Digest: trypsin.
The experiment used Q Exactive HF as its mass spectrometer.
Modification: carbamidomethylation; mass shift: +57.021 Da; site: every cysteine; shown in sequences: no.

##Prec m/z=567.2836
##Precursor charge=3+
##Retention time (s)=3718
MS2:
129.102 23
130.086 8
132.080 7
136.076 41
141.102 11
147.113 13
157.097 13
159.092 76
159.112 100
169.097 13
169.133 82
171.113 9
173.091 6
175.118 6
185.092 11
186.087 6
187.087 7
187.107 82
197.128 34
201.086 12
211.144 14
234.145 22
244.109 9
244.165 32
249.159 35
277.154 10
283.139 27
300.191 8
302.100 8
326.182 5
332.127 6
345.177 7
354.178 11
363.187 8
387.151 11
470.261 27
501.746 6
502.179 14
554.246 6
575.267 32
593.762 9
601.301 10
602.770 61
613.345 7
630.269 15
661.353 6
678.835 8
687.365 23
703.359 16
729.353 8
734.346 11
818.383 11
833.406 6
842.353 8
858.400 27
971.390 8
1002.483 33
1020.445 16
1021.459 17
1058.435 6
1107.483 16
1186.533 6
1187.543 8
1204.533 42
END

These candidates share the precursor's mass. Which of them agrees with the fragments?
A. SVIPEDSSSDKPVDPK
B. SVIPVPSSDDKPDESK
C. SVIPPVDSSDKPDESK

Option B: SVIPVPSSDDKPDESK.

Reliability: very strong, 99%
Annotated peaks: 147.11: y1, 234.15: y2, 363.19: y3, 575.27: y5, 703.36: y6, 818.38: y7, 1020.45: y9, 1107.48: y10, 554.25: y10++, 1204.53: y11, 602.77: y11++, 187.11: b2, 300.19: b3, 129.10: y1-H2O, 130.09: y1-NH3, 345.18: y3-H2O, 173.09: y3-H2O++, 593.76: y11-H2O++, 169.10: b2-H2O, 159.11: a2, 387.15: int. PSSD, 502.18: int. PSSDD, 630.27: int. PSSDDK